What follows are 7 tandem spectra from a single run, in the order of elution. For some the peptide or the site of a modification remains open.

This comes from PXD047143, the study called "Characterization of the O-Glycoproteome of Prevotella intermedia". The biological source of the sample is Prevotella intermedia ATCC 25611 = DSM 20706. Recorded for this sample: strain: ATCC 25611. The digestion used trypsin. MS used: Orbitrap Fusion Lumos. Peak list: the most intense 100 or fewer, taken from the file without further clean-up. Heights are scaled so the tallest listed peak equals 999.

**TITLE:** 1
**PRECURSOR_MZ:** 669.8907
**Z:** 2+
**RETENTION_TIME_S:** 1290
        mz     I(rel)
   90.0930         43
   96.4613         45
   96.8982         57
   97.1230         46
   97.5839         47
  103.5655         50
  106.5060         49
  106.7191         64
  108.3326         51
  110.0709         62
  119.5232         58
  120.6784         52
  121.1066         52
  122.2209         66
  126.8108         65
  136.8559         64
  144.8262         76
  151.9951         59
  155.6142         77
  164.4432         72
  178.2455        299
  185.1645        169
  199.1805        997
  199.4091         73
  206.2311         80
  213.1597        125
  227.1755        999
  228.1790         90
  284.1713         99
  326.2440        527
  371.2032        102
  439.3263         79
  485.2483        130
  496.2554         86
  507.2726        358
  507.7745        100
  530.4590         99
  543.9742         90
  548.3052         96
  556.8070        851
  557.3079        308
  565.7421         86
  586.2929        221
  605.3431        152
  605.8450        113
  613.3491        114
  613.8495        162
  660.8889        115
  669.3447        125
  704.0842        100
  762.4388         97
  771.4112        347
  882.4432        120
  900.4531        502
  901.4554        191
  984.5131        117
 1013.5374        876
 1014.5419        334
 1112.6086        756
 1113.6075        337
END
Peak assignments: 284.1713 = y2 +HK, 371.2032 = y3 +S, 485.2483 = y4 +N, 586.2929 = y5 +T, 771.4112 = y6 +K(cam), 900.4531 = y7 +E, 1013.5374 = y8 +L, 507.2726 = y8(2+), 1112.6086 = y9 +V, 556.8070 = y9(2+), 613.3491 = y10(2+) +I, 227.1755 = b2 +LI, 326.2440 = b3 +V, 439.3263 = b4 +L, 882.4432 = y7-H2O, 199.1805 = a2, 660.8889 = parent-H2O(2+), 185.1645 = int IV-CO, 213.1597 = int IV, 110.0709 = imm(H), 228.1790 = b2 iso1, 507.7745 = y8(2+) iso1, 557.3079 = y9(2+) iso1, 613.8495 = y10(2+) iso1, 901.4554 = y7 iso1, 1014.5419 = y8 iso1, 1113.6075 = y9 iso1
Best match: LIVLEK(cam)TNSHK
Confidence: likely, 75%

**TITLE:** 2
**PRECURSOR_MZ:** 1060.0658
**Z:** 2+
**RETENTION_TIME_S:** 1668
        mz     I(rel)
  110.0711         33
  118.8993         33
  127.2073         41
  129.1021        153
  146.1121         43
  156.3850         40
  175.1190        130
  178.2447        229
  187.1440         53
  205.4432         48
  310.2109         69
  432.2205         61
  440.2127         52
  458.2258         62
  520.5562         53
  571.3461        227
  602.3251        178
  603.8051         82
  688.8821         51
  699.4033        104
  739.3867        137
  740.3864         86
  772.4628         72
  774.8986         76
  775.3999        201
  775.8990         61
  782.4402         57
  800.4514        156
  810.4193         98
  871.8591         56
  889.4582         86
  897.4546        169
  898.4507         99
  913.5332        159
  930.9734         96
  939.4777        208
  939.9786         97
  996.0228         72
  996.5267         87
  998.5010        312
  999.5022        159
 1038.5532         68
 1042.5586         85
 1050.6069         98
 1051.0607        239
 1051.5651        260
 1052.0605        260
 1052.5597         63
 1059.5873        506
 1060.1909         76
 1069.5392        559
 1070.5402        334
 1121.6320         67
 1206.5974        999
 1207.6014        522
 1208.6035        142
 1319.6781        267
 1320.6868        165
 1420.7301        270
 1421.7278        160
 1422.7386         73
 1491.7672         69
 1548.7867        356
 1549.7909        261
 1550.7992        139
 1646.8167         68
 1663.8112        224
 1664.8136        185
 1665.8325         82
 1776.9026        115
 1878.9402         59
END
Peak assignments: 175.1190 = y1 +R, 432.2205 = y3 +E(me)N, 602.3251 = y5 +GL, 739.3867 = y6 +H, 810.4193 = y7 +A, 897.4546 = y8 +S, 998.5010 = y9 +T, 1069.5392 = y10 +A, 1206.5974 = y11 +H, 603.8051 = y11(2+), 1319.6781 = y12 +I, 1420.7301 = y13 +T, 1491.7672 = y14 +A, 1548.7867 = y15 +G, 774.8986 = y15(2+), 1663.8112 = y16 +D, 1776.9026 = y17 +L, 939.4777 = y18(2+) +T, 996.0228 = y19(2+) +L, 571.3461 = b5, 699.4033 = b7 +GA, 800.4514 = b8 +T, 913.5332 = b9 +I, 1121.6320 = b11 +HA, 782.4402 = b8-H2O, 1051.0607 = parent-H2O(2+), 110.0711 = imm(H), 740.3864 = y6 iso1, 898.4507 = y8 iso1, 939.9786 = y18(2+) iso1, 996.5267 = y19(2+) iso1, 999.5022 = y9 iso1, 1051.5651 = parent-H2O(2+) iso1, 1052.0605 = parent-H2O(2+) iso2, 1052.5597 = parent-H2O(2+) iso3, 1070.5402 = y10 iso1, 1207.6014 = y11 iso1, 1208.6035 = y11 iso2, 1320.6868 = y12 iso1, 1421.7278 = y13 iso1, 1422.7386 = y13 iso2, 1549.7909 = y15 iso1, 1550.7992 = y15 iso2, 1664.8136 = y16 iso1
Best match: KLTLDGATIHATSAHGLE(me)NR
Confidence: probable, 85%

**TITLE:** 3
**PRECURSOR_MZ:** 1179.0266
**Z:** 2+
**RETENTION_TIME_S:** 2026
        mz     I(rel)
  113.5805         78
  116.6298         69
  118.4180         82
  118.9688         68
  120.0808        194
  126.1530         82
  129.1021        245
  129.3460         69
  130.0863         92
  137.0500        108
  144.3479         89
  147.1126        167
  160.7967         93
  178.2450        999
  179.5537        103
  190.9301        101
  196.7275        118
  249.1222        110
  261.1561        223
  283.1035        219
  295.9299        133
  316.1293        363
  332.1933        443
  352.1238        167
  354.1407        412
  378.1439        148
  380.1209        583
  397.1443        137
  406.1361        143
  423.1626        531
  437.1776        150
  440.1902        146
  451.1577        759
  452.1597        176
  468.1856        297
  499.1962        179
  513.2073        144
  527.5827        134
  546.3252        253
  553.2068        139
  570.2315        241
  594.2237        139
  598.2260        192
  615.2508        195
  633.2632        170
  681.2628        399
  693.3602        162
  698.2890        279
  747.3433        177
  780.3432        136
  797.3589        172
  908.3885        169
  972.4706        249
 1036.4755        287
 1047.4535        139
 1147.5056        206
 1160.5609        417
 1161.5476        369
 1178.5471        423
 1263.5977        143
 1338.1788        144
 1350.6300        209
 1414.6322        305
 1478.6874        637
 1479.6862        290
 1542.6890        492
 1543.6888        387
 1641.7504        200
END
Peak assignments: 147.1126 = y1 +K, 261.1561 = y2 +N, 332.1933 = y3 +A, 546.3252 = y5 +TI, 693.3602 = y6 +M(ox), 1036.4755 = y9 +NND, 1414.6322 = y12 +SYQ, 1542.6890 = y14 +GA, 1641.7504 = y15 +V, 283.1035 = b3 +N(-nh3)AN, 397.1443 = b5 +GG, 468.1856 = b6 +A, 615.2508 = b7 +F, 129.1021 = y1-H2O, 130.0863 = y1-NH3, 972.4706 = y9-CH4SO, 1147.5056 = y10-NH3, 1263.5977 = y11-CH4SO, 1350.6300 = y12-CH4SO, 1478.6874 = y14-CH4SO, 380.1209 = b5-NH3, 451.1577 = b6-NH3, 598.2260 = b7-NH3, 698.2890 = b8-H2O, 797.3589 = b9-H2O, 440.1902 = a6, 120.0808 = imm(F), 452.1597 = b6-NH3 iso1, 1479.6862 = y14-CH4SO iso1, 1543.6888 = y14 iso1
Best match: N(-nh3)ANGGAFTVGASYQNNDM(ox)TIANK
Confidence: unlikely, 35%
Close rivals: NAN(-nh3)GGAFTVGASYQNNDM(ox)TIANK - unlikely, 35%

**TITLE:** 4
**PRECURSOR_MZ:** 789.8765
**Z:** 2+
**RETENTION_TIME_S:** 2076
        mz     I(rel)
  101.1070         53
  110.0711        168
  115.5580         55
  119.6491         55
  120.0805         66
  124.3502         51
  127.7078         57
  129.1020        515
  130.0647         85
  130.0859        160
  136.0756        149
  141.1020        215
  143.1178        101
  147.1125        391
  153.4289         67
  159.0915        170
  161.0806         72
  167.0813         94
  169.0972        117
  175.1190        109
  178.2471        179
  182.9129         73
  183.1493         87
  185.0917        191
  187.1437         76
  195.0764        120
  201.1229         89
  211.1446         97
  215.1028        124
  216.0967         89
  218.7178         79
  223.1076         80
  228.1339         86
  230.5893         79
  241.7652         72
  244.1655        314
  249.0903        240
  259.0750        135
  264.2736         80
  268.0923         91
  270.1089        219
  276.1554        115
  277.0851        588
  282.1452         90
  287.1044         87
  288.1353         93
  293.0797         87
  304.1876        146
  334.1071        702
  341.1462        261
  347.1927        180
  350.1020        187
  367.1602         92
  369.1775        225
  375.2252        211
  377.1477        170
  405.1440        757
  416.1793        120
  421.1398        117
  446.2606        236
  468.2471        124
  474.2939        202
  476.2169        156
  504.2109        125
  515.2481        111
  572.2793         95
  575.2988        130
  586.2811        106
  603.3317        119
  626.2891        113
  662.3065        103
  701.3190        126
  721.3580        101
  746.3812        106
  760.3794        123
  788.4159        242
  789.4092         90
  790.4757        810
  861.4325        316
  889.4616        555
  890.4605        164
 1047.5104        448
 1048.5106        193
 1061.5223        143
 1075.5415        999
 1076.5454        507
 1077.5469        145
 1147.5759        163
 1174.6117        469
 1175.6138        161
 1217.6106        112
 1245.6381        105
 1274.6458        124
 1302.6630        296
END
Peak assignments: no assignments
Best match: no confident match

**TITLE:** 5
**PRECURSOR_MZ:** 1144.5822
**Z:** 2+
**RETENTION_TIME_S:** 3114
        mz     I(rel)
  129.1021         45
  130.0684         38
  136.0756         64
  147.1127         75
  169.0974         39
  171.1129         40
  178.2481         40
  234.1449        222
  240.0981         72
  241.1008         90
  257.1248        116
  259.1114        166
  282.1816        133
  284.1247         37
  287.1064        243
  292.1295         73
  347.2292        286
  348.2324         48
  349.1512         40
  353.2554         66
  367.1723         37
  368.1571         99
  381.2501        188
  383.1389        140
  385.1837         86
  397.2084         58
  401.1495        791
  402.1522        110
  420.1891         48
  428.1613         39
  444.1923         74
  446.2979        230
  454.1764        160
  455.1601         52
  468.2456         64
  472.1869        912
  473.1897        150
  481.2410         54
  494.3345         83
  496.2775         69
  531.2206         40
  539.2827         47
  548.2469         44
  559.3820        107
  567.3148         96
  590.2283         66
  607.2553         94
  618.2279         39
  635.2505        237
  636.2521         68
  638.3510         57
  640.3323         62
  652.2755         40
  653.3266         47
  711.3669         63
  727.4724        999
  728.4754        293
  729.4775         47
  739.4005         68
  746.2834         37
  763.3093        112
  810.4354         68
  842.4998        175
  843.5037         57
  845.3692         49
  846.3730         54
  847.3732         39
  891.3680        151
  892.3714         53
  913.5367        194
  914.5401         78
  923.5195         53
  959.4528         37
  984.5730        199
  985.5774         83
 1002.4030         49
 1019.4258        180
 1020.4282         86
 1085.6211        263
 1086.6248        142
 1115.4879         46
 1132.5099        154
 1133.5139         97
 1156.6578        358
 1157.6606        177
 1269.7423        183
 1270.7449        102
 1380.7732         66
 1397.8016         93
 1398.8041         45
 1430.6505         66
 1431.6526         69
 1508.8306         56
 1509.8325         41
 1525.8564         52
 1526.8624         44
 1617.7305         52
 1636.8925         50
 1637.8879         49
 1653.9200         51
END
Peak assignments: 147.1127 = y1 +K, 234.1449 = y2 +S, 347.2292 = y3 +I, 446.2979 = y4 +V, 559.3820 = y5 +L, 727.4724 = y7 +PA, 842.4998 = y8 +D, 913.5367 = y9 +A, 984.5730 = y10 +A, 1085.6211 = y11 +T, 1156.6578 = y12 +A, 1269.7423 = y13 +L, 1397.8016 = y14 +Q, 1525.8564 = y15 +Q, 1653.9200 = y16 +Q, 287.1064 = b2 +(+26)-EM, 401.1495 = b3 +N, 472.1869 = b4 +A, 635.2505 = b5 +Y, 763.3093 = b6 +Q, 891.3680 = b7 +Q, 1019.4258 = b8 +Q, 1132.5099 = b9 +L, 129.1021 = y1-H2O, 1380.7732 = y14-NH3, 1508.8306 = y15-NH3, 1636.8925 = y16-NH3, 383.1389 = b3-H2O, 454.1764 = b4-H2O, 455.1601 = b4-NH3, 618.2279 = b5-NH3, 746.2834 = b6-NH3, 1002.4030 = b8-NH3, 1115.4879 = b9-NH3, 259.1114 = a2, 444.1923 = a4, 607.2553 = a5, 169.0974 = int PA, 257.1248 = int QQ, 282.1816 = int PAL, 284.1247 = int ADP, 292.1295 = int YQ, 349.1512 = int NAY, 381.2501 = int PALV, 385.1837 = int QQQ, 397.2084 = int DPAL, 420.1891 = int YQQ, 494.3345 = int PALVI, 548.2469 = int YQQQ, 136.0756 = imm(Y), 348.2324 = y3 iso1, 402.1522 = b3 iso1, 473.1897 = b4 iso1, 636.2521 = b5 iso1, 728.4754 = y7 iso1, 729.4775 = y7 iso2, 843.5037 = y8 iso1, 892.3714 = b7 iso1, 914.5401 = y9 iso1, 985.5774 = y10 iso1, 1020.4282 = b8 iso1, 1086.6248 = y11 iso1, 1133.5139 = b9 iso1, 1157.6606 = y12 iso1, 1270.7449 = y13 iso1, 1398.8041 = y14 iso1, 1509.8325 = y15-NH3 iso1, 1526.8624 = y15 iso1, 1637.8879 = y16-NH3 iso1
Best match: (+26)-EMNAYQQQLATAADPALVISK
Confidence: probable, 85%

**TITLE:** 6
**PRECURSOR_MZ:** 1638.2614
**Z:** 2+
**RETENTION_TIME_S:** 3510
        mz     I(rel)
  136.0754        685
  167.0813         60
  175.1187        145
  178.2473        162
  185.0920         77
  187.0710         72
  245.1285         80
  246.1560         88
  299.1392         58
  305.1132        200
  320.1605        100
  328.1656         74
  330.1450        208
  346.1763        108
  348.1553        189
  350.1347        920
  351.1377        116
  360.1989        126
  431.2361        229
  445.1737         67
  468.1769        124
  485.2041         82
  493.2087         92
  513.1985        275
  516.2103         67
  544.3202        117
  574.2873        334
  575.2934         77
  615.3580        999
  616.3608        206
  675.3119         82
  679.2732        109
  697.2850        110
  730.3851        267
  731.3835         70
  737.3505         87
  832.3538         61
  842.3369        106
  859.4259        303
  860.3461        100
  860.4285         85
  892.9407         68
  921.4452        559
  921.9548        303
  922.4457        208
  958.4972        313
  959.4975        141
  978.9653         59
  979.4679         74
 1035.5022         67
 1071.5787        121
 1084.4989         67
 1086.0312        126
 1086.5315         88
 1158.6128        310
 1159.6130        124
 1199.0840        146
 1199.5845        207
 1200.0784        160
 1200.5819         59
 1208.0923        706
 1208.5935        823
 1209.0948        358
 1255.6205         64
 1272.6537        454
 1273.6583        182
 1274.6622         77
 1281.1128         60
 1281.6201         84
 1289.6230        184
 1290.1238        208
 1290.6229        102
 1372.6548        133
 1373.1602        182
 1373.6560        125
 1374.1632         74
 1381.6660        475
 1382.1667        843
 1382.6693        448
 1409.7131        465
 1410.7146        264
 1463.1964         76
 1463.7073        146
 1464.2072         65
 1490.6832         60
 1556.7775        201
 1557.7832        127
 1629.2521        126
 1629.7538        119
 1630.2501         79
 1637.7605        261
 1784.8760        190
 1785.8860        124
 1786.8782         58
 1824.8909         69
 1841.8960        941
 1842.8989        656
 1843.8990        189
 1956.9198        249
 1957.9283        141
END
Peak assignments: 175.1187 = y1 +R, 246.1560 = y2 +A, 360.1989 = y3 +N, 431.2361 = y4 +A, 544.3202 = y5 +L, 615.3580 = y6 +A, 730.3851 = y7 +D, 859.4259 = y8 +E, 958.4972 = y9 +V, 1071.5787 = y10 +I, 1158.6128 = y11 +S, 1272.6537 = y12 +N, 1409.7131 = y13 +H, 1556.7775 = y14 +F, 1784.8760 = y16 +PM, 892.9407 = y16(2+), 1841.8960 = y17 +G, 921.4452 = y17(2+), 1956.9198 = y18 +D, 1035.5022 = y19(2+) +L, 1086.0312 = y20(2+) +T, 1208.0923 = y22(2+) +PF, 1289.6230 = y23(2+) +Y, 1381.6660 = y25(2+) +PS, 1463.1964 = y26(2+) +Y, 187.0710 = b2 +DA, 350.1347 = b3 +Y, 513.1985 = b4 +Y, 697.2850 = b6 +PS, 860.3461 = b7 +Y, 1255.6205 = y12-NH3, 1199.0840 = y22-H2O(2+), 1372.6548 = y25-H2O(2+), 679.2732 = b6-H2O, 842.3369 = b7-H2O, 485.2041 = a4, 832.3538 = a7, 1629.2521 = parent-NH3(2+), 1637.7605 = parent(2+), 167.0813 = int PS-H2O, 185.0920 = int PS, 245.1285 = int PF, 328.1656 = int PFT-H2O, 330.1450 = int YPS-H2O, 346.1763 = int PFT, 348.1553 = int YPS, 574.2873 = int PFTLD, 136.0754 = imm(Y), 351.1377 = b3 iso1, 575.2934 = int PFTLD iso1, 616.3608 = y6 iso1, 731.3835 = y7 iso1, 860.4285 = y8 iso1, 921.9548 = y17(2+) iso1, 959.4975 = y9 iso1, 1086.5315 = y20(2+) iso1, 1159.6130 = y11 iso1, 1199.5845 = y22-H2O(2+) iso1, 1200.0784 = y22-H2O(2+) iso2, 1200.5819 = y22-H2O(2+) iso3, 1208.5935 = y22(2+) iso1, 1209.0948 = y22(2+) iso2, 1273.6583 = y12 iso1, 1274.6622 = y12 iso2, 1290.1238 = y23(2+) iso1, 1290.6229 = y23(2+) iso2, 1373.1602 = y25-H2O(2+) iso1, 1373.6560 = y25-H2O(2+) iso2, 1374.1632 = y25-H2O(2+) iso3, 1382.1667 = y25(2+) iso1, 1382.6693 = y25(2+) iso2, 1410.7146 = y13 iso1, 1463.7073 = y26(2+) iso1, 1464.2072 = y26(2+) iso2, 1557.7832 = y14 iso1, 1629.7538 = parent-NH3(2+) iso1, 1630.2501 = parent-NH3(2+) iso2, 1785.8860 = y16 iso1, 1786.8782 = y16 iso2, 1842.8989 = y17 iso1, 1843.8990 = y17 iso2, 1957.9283 = y18 iso1
Best match: DAYYPSYPFTLDGPMFHNSIVEDALANAR via the M+1 peak
Confidence: confident, 99%

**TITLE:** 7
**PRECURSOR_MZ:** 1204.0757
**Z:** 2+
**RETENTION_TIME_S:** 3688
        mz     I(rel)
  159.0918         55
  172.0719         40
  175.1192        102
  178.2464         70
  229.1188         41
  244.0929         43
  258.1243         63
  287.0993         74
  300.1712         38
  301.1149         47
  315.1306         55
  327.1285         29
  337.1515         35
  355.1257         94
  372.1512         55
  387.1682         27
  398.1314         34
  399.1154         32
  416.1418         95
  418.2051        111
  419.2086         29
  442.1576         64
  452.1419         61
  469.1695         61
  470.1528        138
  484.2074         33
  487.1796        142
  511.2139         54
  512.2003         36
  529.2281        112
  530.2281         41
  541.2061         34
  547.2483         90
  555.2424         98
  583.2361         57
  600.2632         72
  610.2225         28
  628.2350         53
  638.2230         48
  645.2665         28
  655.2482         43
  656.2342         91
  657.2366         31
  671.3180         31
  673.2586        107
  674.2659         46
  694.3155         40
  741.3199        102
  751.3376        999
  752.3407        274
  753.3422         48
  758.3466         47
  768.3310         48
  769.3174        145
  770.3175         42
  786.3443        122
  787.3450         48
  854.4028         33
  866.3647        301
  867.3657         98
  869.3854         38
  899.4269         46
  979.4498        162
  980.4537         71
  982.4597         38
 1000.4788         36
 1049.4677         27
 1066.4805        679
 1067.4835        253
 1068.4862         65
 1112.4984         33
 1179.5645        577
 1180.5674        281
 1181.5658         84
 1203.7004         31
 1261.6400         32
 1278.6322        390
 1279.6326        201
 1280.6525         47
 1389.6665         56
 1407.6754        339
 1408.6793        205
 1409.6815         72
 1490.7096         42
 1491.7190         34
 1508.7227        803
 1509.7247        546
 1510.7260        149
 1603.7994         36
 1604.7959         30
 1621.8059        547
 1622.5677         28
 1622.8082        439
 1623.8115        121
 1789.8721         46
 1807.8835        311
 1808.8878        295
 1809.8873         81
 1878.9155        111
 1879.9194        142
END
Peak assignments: 175.1192 = y1 +R, 418.2051 = y3 +NE, 547.2483 = y4 +E, 694.3155 = y5 +F, 751.3376 = y6 +G, 866.3647 = y7 +D, 979.4498 = y8 +L, 1066.4805 = y9 +S, 1179.5645 = y10 +L, 1278.6322 = y11 +V, 1407.6754 = y12 +E, 1508.7227 = y13 +T, 1621.8059 = y14 +L, 1807.8835 = y15 +W, 1878.9155 = y16 +A, 229.1188 = b2 +IN(deam), 529.2281 = b5 +GNE, 600.2632 = b6 +A, 786.3443 = b7 +W, 899.4269 = b8 +L, 1000.4788 = b9 +T, 1389.6665 = y12-H2O, 1490.7096 = y13-H2O, 1603.7994 = y14-H2O, 1789.8721 = y15-H2O, 511.2139 = b5-H2O, 512.2003 = b5-NH3, 583.2361 = b6-NH3, 768.3310 = b7-H2O, 769.3174 = b7-NH3, 982.4597 = b9-H2O, 1112.4984 = b10-NH3, 758.3466 = a7, 172.0719 = int GN, 244.0929 = int NE, 258.1243 = int AW, 287.0993 = int N(deam)GN, 300.1712 = int WL, 301.1149 = int GNE, 315.1306 = int NEA, 372.1512 = int GNEA, 387.1682 = int EAW, 416.1418 = int N(deam)GNE, 159.0918 = imm(W), 419.2086 = y3 iso1, 530.2281 = b5 iso1, 752.3407 = y6 iso1, 753.3422 = y6 iso2, 770.3175 = b7-NH3 iso1, 787.3450 = b7 iso1, 867.3657 = y7 iso1, 980.4537 = y8 iso1, 1067.4835 = y9 iso1, 1068.4862 = y9 iso2, 1180.5674 = y10 iso1, 1181.5658 = y10 iso2, 1279.6326 = y11 iso1, 1408.6793 = y12 iso1, 1409.6815 = y12 iso2, 1491.7190 = y13-H2O iso1, 1509.7247 = y13 iso1, 1510.7260 = y13 iso2, 1604.7959 = y14-H2O iso1, 1622.8082 = y14 iso1, 1623.8115 = y14 iso2, 1808.8878 = y15 iso1, 1809.8873 = y15 iso2, 1879.9194 = y16 iso1
Best match: IN(deam)GNEAWLTEVLSLDGFENER
Confidence: confident, 98%